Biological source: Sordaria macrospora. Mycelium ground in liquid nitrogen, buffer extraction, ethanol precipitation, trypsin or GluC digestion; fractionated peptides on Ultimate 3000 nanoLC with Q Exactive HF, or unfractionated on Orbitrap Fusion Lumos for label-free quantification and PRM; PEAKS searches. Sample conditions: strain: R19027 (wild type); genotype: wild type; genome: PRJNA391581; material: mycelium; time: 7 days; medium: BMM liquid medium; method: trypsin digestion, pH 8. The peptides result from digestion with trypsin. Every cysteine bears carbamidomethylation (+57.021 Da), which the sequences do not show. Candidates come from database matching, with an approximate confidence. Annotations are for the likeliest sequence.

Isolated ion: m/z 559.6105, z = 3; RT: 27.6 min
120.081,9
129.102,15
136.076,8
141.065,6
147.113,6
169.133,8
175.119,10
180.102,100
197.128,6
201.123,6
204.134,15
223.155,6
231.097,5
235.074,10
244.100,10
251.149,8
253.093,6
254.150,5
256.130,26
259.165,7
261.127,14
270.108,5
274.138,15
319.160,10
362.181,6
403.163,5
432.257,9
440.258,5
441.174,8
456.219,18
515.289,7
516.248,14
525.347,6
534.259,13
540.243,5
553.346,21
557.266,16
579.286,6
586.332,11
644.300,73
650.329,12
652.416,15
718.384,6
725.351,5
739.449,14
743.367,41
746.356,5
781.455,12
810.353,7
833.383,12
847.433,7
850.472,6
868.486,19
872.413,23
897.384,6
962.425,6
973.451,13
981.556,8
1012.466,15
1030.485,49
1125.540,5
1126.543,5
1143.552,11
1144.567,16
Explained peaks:
y1 +K: 147.113
y2 +G: 204.134
y3 +D: 319.160
y4 +H: 456.219
y5 +T: 557.266
y6 +S: 644.300
y7 +V: 743.367
y8 +E: 872.413
y9 +T: 973.451
y10 +G: 1030.485
b2 +LM[+15.9949]: 261.127
b5 +SSV: 534.259
y1-H2O: 129.102
y5-NH3: 540.243
y7-H2O: 725.351
y10-H2O: 1012.466
y11-NH3: 1126.543
b2-CH4SO: 197.128
b5-H2O: 516.248
internal-TE: 231.097
internal-M[+15.9949]S: 235.074
internal-HD: 253.093
internal-SSV-H2O: 256.130
internal-SSV: 274.138
internal-STHD: 441.174
Likeliest peptide: LM[+15.9949]SSVLGTEVSTHDGK (secure)
Modifications: oxidation on M2
Chemical formula: C69H117N19O27S
Bonds covered: 12 of 15
Protein match: ER membrane protein complex subunit 1 (SMACR_01299, A0A8S8ZUR7)
Position in protein: 480-495
Species: Sordaria macrospora
Probably co-isolated: RPVSIVESCAM[+15.9949]ASVR, charge 3, m/z 559.95; its peaks: y1 175.119, y4 432.257, b4 440.258, b5 553.346, y6 650.329, b6 652.416, b7 781.455, b8 868.486